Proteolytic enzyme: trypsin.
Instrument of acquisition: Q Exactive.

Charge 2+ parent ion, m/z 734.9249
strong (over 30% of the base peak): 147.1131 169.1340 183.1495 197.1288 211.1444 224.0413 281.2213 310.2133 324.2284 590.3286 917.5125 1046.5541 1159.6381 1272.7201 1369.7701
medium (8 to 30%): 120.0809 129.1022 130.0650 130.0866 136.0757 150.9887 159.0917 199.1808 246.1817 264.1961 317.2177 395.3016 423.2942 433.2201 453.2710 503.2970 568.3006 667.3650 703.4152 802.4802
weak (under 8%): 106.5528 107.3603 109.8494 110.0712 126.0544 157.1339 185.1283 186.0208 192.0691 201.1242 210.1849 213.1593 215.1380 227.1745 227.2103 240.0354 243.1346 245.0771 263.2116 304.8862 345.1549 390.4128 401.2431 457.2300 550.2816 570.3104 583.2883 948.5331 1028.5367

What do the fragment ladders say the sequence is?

For the precursor at m/z 734.9249 in charge state 2+, the neutral mass is 1467.835 Da.

The y-ion series, read from the C-terminus, with a start of 19.018 (water plus a proton):
y1 147.1131: +128.0953 = K
y2 246.1817: +99.0686 = V
y3 317.2177: +71.0360 = A
y4 503.2970: +186.0793 = W
y5 590.3286: +87.0316 = S
y6 703.4152: +113.0866 = L/I
y7 802.4802: +99.0650 = V
y8 917.5125: +115.0323 = D
y9 1046.5541: +129.0416 = E
y10 1159.6381: +113.0840 = L/I
y11 1272.7201: +113.0820 = L/I
y12 1369.7701: +97.0500 = P
Remainder from the last y ion to MH+: 99.07 = V

b-ion ladder, read starting at the N-terminus, from a single proton (1.007):
b2 197.1288: +196.1215 = a gap consistent with P + V
b3 310.2133: +113.0845 = L/I
b4 423.2942: +113.0809 = L/I
b6 667.3650: +244.0708 = a gap consistent with D + E, or M(+15.99) + P

The matching peptide is VPLLEDVLSWAVK; 1467.834 Da is its calculated mass. Note that the steps do not separate L from I.

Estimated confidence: 99%
Annotated peaks: y1 at 147.1131; y2 at 246.1817; y3 at 317.2177; y4 at 503.2970; y5 at 590.3286; y6 at 703.4152; y7 at 802.4802; y8 at 917.5125; y9 at 1046.5541; y10 at 1159.6381; y11 at 1272.7201; y12 at 1369.7701; b2 at 197.1288; b3 at 310.2133; b4 at 423.2942; b6 at 667.3650; y1-H2O at 129.1022; y1-NH3 at 130.0866; y9-H2O at 1028.5367; b9-H2O at 948.5331; a2 at 169.1340; a4 at 395.3016; int(PL-CO) at 183.1495; int(LL-CO) at 199.1808; int(LS) at 201.1242; int(PL) at 211.1444; int(VL) at 213.1593; int(LE-CO) at 215.1380; int(LL) at 227.1745; int(LE) at 243.1346; int(ED) at 245.0771; int(PLL) at 324.2284; int(SWA) at 345.1549; int(PLLE) at 453.2710; int(LEDV) at 457.2300; int(PLLED) at 568.3006; Imm-W at 159.0917